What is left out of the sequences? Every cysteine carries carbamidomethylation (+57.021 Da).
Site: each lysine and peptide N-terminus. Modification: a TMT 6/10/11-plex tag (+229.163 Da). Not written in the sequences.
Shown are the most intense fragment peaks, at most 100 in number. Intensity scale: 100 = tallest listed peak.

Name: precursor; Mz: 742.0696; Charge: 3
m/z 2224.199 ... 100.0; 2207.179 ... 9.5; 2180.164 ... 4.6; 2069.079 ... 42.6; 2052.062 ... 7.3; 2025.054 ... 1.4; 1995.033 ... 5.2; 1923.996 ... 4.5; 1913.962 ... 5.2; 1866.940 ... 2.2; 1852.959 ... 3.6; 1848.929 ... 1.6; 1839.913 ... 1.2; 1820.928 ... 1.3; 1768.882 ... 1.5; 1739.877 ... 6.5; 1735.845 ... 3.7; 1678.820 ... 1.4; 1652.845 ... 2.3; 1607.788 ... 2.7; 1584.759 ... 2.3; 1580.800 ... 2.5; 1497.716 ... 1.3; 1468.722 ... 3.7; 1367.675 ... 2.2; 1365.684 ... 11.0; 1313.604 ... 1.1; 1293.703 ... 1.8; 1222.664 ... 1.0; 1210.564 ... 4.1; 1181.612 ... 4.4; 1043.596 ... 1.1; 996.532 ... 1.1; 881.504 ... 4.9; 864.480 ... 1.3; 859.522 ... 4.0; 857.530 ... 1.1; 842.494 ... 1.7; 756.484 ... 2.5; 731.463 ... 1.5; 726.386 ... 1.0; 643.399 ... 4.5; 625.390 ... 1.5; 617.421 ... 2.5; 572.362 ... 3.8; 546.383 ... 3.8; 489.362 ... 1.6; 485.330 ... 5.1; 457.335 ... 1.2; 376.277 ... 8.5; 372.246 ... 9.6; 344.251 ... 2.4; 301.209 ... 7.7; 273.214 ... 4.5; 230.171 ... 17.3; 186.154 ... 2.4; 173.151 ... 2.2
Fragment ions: no assignments
Candidate: no reliable match
Measured neutral mass: 2223.187 Da

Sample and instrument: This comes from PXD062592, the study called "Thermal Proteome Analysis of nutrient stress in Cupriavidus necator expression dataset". Sampled organism(s): Cupriavidus necator H16. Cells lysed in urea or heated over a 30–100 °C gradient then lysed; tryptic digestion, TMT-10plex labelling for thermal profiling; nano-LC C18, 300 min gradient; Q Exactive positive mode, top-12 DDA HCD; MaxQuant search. Conditions of this sample: strain: H16; material: cells. The protease here was trypsin. Spectra were acquired on Q Exactive. These are deconvoluted peaks, so an ion of higher charge, the precursor included, can appear at its 1+ m/z.